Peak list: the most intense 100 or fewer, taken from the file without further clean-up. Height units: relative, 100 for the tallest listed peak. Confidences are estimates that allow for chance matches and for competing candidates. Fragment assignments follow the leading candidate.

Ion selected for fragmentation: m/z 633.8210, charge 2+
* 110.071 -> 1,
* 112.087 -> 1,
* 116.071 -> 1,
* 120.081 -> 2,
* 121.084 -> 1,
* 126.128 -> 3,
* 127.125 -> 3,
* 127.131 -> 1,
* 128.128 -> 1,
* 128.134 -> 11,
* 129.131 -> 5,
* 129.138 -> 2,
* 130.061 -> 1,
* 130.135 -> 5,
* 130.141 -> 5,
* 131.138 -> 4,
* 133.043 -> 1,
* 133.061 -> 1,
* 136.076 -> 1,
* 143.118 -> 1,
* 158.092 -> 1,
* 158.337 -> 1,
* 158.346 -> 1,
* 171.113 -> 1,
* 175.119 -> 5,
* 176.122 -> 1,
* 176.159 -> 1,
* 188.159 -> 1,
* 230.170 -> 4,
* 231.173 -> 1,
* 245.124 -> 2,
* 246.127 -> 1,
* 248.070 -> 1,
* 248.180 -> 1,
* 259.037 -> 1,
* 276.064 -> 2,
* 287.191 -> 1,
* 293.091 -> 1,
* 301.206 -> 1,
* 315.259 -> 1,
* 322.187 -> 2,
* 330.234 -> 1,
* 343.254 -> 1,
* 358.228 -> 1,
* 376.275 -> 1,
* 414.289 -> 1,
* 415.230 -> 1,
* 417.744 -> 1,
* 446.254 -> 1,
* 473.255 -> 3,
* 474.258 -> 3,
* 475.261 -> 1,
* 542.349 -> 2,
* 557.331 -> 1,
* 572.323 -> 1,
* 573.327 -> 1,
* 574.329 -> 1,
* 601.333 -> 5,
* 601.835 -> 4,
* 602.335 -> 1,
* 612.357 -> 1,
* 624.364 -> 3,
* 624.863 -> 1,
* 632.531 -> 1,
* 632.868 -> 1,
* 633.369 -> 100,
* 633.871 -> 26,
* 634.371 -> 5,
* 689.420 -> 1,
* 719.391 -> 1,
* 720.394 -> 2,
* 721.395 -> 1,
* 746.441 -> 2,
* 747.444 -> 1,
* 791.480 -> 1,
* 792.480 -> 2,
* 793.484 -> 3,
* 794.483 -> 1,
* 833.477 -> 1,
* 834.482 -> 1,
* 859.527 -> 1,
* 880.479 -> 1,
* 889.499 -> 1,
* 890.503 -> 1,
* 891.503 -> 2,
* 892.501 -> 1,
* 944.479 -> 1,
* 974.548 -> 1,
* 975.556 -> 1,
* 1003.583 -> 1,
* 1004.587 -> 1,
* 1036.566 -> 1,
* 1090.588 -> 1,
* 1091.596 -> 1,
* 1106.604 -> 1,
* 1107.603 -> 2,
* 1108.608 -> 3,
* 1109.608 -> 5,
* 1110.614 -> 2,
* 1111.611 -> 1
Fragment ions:
* 133.061 = y1 +N
* 293.091 = y2 +C(+57.02)
* 301.206 = b1 +(+229.16)-A
* 414.289 = b2 +L
* 542.349 = b3 +Q
* 689.420 = b4 +F
* 746.441 = b5 +G
* 859.527 = b6 +I
* 974.548 = b7 +D
* 276.064 = y2-NH3
* 120.081 = immonium F
* 133.043 = immonium C(cam)
* 230.170 = tag ion
* 126.128 = reporter
* 127.125 = reporter
* 127.131 = reporter
* 128.128 = reporter
* 128.134 = reporter
* 129.131 = reporter
* 129.138 = reporter
* 130.135 = reporter
* 130.141 = reporter
* 131.138 = reporter
* 121.084 = immonium F isotope
* 231.173 = tag ion isotope
* 747.444 = b5 isotope
* 975.556 = b7 isotope
Proposed peptide: (+229.16)-ALQFGIDC(+57.02)N (prob. 99%)
Formula: C52[13C]4H88N13[15N]O17S | Error: -0.2 ppm | Explained intensity: 22% | Backbone bonds with an ion: 8 of 8 | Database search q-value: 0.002 | Source protein: Tungsten ABC transporter substrate-binding protein (DQK91_04890, A0A6P1ZKL6) | Location: 67-75 | Taxon: Oceanidesulfovibrio marinus | Stretches of unproven order: none

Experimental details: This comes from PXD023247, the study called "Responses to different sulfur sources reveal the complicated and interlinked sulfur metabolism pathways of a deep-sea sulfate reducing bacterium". organism=Oceanidesulfovibrio marinus. Experimental condition: run type: fraction series; strain: CS1; material: cells. Protein cleavage by trypsin. The measurements used Q Exactive Plus as the mass spectrometer and HCD for fragmentation.